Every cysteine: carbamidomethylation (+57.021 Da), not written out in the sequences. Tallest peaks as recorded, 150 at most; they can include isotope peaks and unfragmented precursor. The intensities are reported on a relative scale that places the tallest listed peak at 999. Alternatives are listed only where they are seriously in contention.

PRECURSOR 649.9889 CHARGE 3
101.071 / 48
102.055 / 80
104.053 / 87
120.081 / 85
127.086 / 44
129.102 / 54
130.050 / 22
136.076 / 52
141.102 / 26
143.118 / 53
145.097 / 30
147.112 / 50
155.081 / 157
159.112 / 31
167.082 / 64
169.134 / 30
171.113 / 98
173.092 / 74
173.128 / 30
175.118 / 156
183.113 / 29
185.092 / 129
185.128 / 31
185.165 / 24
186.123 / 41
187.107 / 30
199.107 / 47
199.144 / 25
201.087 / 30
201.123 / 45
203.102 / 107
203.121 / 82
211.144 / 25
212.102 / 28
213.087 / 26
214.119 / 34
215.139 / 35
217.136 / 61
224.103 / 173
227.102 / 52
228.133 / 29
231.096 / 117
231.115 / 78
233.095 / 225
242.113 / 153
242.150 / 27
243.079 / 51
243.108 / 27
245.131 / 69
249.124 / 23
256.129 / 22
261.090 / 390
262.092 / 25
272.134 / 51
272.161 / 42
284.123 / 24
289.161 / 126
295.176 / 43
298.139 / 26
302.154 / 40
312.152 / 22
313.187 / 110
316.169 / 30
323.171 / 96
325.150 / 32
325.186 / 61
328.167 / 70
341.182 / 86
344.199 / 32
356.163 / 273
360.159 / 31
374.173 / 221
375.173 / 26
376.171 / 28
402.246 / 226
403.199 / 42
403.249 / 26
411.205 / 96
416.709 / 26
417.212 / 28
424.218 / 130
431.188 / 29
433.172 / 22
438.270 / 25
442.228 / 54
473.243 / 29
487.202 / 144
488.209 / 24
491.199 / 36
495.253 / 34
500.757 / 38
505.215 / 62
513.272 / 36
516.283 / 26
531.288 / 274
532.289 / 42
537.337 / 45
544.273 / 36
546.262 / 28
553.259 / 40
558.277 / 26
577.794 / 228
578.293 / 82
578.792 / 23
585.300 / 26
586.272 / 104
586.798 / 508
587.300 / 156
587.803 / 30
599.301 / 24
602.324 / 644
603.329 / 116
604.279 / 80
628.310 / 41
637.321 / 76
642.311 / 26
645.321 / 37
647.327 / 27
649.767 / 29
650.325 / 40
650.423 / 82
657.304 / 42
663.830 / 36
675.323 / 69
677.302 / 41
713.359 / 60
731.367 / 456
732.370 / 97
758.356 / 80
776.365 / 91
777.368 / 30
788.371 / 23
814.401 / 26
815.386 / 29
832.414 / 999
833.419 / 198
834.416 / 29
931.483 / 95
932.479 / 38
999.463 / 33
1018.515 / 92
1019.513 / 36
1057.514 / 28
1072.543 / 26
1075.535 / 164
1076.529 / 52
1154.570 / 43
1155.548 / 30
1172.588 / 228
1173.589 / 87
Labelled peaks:
175.118,y1 +R
289.161,y2 +N
402.246,y3 +L
531.288,y4 +E
602.324,y5 +A
731.367,y6 +E
832.414,y7 +T
416.709,y7(2+)
931.483,y8 +V
1018.515,y9 +S
1075.535,y10 +G
1172.588,y11 +P
586.798,y11(2+)
637.321,y12(2+) +T
261.090,b2 +EM
374.173,b3 +I
505.215,b4 +M
604.279,b5 +V
675.323,b6 +A
776.365,b7 +T
272.134,y2-NH3
513.272,y4-H2O
585.300,y5-NH3
713.359,y6-H2O
814.401,y7-H2O
815.386,y7-NH3
500.757,y9-H2O(2+)
1154.570,y11-H2O
577.794,y11-H2O(2+)
628.310,y12-H2O(2+)
663.830,y13-H2O(2+)
243.079,b2-H2O
356.163,b3-H2O
487.202,b4-H2O
586.272,b5-H2O
657.304,b6-H2O
758.356,b7-H2O
999.463,b10-H2O
102.055,a1
233.095,a2
647.327,a6
127.086,int PG-CO
143.118,int VA-CO
145.097,int AT-CO
155.081,int PG
159.112,int SV-CO
171.113,int VA
173.092,int AT
173.128,int VT-CO
183.113,int VT-H2O
187.107,int SV
199.107,int TP
201.087,int EA
201.123,int VT
203.102,int TE-CO
203.121,int MV-CO
213.087,int TE-H2O
217.136,int MI-CO
224.103,int PGS-H2O
228.133,int LN
231.096,int TE
231.115,int MV
242.113,int PGS
245.131,int MI
256.129,int TPG
272.161,int VAT
302.154,int MVA
341.182,int PGSV
344.199,int IMV
376.171,int MIM
403.199,int MVAT
442.228,int PGSVT
104.053,immonium M
262.092,b2+i
375.173,b3+i
403.249,y3+i
417.212,y7(2+)+i
488.209,b4-H2O+i
532.289,y4+i
578.293,y11-H2O(2+)+i
578.792,y11-H2O(2+)+2i
587.300,y11(2+)+i
587.803,y11(2+)+2i
603.329,y5+i
732.370,y6+i
777.368,b7+i
833.419,y7+i
834.416,y7+2i
932.479,y8+i
1019.513,y9+i
1173.589,y11+i
Peptide: EMIMVATPGSVTEAELNR (confident, 99%)
Formula: C81H138N22O29S2 | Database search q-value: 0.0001 | From protein: Alpha-MPP (AXG93_2931s1140, A0A176VX73) | Location: 409-426 | Taxon: Marchantia polymorpha | Observed mass: 1946.945 Da | Stretches of unproven order: E1-M2

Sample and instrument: Organism of origin: Marchantia polymorpha. Sample details: run type: fraction series; material: thallus with rhizoids; pooled conditions: Tak-1, Tak-2, Mpfer-1, Mpmri-1; extract: strong cation exchange fractionation; fraction: SCX fraction 5. Protein digestion was performed with trypsin. Instrument: Q Exactive Plus; fragmentation: HCD.